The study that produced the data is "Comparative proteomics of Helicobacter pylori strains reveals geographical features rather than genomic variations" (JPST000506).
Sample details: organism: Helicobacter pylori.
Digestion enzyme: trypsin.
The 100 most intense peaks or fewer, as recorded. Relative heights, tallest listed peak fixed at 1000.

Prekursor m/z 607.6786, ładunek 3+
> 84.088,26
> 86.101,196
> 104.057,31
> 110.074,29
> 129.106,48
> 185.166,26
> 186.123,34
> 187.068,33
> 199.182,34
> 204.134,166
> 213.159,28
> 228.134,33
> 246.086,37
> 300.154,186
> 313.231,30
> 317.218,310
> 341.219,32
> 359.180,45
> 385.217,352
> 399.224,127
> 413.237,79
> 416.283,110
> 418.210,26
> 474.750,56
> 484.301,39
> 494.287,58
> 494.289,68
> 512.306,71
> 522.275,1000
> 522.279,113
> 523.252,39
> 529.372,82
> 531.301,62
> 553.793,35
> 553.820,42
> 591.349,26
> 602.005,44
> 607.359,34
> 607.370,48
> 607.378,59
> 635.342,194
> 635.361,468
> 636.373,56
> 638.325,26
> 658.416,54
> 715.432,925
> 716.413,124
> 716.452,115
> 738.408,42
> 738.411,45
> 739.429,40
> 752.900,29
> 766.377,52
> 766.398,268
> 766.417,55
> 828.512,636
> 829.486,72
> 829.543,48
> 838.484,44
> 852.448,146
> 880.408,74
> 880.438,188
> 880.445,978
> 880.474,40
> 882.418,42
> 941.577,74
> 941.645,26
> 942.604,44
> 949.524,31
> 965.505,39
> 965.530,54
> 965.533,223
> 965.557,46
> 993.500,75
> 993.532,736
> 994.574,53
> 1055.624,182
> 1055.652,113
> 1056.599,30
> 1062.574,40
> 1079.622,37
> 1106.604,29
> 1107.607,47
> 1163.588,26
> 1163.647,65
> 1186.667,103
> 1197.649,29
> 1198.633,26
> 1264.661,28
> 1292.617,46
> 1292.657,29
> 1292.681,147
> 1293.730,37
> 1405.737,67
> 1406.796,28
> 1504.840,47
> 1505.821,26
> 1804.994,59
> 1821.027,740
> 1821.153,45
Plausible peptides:
1. RLDHLMNLIGELVLGK	99%
Modified residues: none | Formula: C81H141N23O22S | Precursor mass error: -11.1 ppm | Explained intensity: 58% | Bonds covered: 12 of 15 | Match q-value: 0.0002 | Protein match: Sensor histidine kinase CheAY (cheAY, O25153) | Neutral mass: 1820.014 Da | Order taken from the database: R1-D3, G15-K16
Fragment assignments:
b7: 880.445
y7: 715.432
b8: 993.532
y8: 828.512
b5: 635.361
b3: 385.217
y3: 317.218
b6: 766.398
a8: 965.533
IGE internal: 300.154
y2: 204.134
b11: 1292.681
a7: 852.448
GELV internal: 399.224
b4: 522.279
y10: 1055.652
y4: 416.283
y11: 1186.667
y5: 529.372
LIGE internal: 413.237
b12: 1405.737
b10: 1163.647
a4: 494.287
y6: 658.416
a5: 607.370
b13: 1504.840
parent-17^3+: 602.005
a6: 738.408
b9^2+: 553.820
y2-18: 186.123
NL internal: 228.134
NLI internal: 341.219
immonium H: 110.074
b9: 1106.604
LV internal: 213.159
b11-17^2+: 638.325
LV-28 internal: 185.166